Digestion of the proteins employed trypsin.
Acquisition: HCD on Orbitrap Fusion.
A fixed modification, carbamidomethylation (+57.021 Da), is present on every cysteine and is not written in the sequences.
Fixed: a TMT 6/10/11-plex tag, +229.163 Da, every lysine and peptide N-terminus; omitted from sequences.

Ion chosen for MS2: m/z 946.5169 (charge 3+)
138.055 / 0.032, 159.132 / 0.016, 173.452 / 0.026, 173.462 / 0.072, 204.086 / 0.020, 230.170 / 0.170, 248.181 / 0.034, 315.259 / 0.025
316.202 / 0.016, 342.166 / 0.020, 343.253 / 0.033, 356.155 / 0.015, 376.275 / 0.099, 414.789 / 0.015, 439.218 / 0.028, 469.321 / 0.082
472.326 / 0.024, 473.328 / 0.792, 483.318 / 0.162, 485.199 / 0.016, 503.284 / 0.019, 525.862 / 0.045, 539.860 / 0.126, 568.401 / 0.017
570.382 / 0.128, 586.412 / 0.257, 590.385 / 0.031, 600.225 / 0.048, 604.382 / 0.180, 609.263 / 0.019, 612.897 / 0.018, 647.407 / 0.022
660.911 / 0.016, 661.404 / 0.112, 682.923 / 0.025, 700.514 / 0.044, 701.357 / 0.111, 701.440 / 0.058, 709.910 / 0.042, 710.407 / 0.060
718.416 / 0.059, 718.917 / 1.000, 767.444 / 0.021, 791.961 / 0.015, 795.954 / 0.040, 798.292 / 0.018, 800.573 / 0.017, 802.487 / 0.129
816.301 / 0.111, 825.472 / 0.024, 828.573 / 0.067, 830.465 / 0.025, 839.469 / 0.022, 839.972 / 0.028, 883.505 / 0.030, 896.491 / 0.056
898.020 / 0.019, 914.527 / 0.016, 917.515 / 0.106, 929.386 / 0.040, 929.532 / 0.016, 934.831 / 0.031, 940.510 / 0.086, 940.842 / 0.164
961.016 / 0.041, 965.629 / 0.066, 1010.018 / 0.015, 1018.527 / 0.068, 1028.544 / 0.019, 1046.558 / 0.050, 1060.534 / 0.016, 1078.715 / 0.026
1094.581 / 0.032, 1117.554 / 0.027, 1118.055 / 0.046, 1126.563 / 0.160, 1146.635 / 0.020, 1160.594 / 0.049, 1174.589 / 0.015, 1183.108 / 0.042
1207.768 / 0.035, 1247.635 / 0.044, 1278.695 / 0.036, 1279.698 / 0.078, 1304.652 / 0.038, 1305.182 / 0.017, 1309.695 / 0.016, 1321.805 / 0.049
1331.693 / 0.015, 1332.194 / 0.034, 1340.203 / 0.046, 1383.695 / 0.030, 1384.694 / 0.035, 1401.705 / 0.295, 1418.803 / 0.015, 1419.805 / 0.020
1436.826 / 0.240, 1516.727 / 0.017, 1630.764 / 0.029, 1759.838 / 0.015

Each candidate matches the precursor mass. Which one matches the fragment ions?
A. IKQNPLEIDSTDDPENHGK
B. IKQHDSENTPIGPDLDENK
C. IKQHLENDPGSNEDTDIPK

Candidate C: IKQHLENDPGSNEDTDIPK. Match counts for b and y ions: 5 for A, 8 for B and 35 for C.

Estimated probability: 0.99
Fragment annotation: 718.917 [b8(2+)], 473.328 [y2], 1401.705 [y11], 586.412 [y3], 1436.826 [b8], 604.382 [b6(2+)], 230.170 [cleaved tag], 940.842 [p-NH3(3+)], 483.318 [b4(2+)], 1126.563 [b16(2+)], 802.487 [y5], 539.860 [b5(2+)], 661.404 [b7(2+)], 701.357 [y11(2+)], 917.515 [y6], 376.275 [y1], 940.510 [p-H2O(3+)], 1018.527 [b14(2+)], 828.573 [b3], 965.629 [b4], 710.407 [b8-NH3(2+)], 701.440 [y4], 896.491 [b12(2+)], 1046.558 [y7], 1160.594 [y8], 1321.805 [b7], 600.225 [int. PGSNED], 1118.055 [b16-NH3(2+)], 1247.635 [y9], 700.514 [b2], 1183.108 [b17(2+)], 709.910 [b8-H2O(2+)], 961.016 [b13(2+)], 795.954 [b10(2+)], 1304.652 [y10], 1384.694 [y11-H2O iso1], 343.253 [b1], 1383.695 [y11-H2O], 1630.764 [y13], 839.972 [b11(2+) iso1], 1117.554 [b16-H2O(2+)], 1078.715 [b5], 830.465 [b11-H2O(2+)], 315.259 [a1], 839.469 [b11(2+)], 767.444 [b9(2+)], 1419.805 [b8-NH3], 1028.544 [y7-H2O], 800.573 [a3], 1516.727 [y12], 568.401 [y3-H2O], 485.199 [int. PGSNE], 1060.534 [b15-NH3(2+)], 1010.018 [b14-NH3(2+)], 1418.803 [b8-H2O], 356.155 [int. PGSN], 414.789 [b3(2+)], 1174.589 [b17-NH3(2+)]